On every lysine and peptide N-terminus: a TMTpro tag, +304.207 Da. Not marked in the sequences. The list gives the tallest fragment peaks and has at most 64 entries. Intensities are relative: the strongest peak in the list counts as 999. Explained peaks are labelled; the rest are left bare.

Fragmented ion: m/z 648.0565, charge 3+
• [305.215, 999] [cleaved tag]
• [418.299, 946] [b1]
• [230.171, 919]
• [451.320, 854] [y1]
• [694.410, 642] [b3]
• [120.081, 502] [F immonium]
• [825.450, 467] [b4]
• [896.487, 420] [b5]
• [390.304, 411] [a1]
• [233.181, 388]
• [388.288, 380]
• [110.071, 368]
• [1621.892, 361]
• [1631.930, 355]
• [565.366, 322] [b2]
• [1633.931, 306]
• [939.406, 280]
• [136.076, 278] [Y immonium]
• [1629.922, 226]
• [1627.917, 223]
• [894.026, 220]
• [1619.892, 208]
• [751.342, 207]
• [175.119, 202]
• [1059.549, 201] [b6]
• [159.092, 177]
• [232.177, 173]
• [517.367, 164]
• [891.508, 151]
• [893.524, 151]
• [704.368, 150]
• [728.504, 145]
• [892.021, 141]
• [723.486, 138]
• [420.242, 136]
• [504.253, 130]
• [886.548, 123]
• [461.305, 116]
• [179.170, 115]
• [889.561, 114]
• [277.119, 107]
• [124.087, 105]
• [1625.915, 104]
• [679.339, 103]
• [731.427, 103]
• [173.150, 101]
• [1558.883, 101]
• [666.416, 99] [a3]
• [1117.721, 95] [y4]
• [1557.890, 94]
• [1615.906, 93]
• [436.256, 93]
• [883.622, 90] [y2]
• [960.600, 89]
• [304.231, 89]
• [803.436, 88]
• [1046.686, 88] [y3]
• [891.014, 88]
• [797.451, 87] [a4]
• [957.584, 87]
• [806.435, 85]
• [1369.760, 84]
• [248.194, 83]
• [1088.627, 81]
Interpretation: LFEMAYKK
Probability correct: 99%
Modified residues: only the fixed ones
Chemical formula: C73[13C]21H151N13[15N]6O21S
Precursor error: -5.3 ppm
Matched intensity: 43%
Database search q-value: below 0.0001
Protein match: Stress-70 protein, mitochondrial (HSPA9, P38646)
Neutral mass: 1941.148 Da

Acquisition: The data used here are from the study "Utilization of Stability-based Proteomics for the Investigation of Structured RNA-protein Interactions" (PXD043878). The sample was obtained from Homo sapiens. Experimental condition: strain: LNCaP; material: nuclear lysate. Enzymatic digestion was performed using trypsin. Note that the data were acquired on Orbitrap Exploris 480 with HCD fragmentation.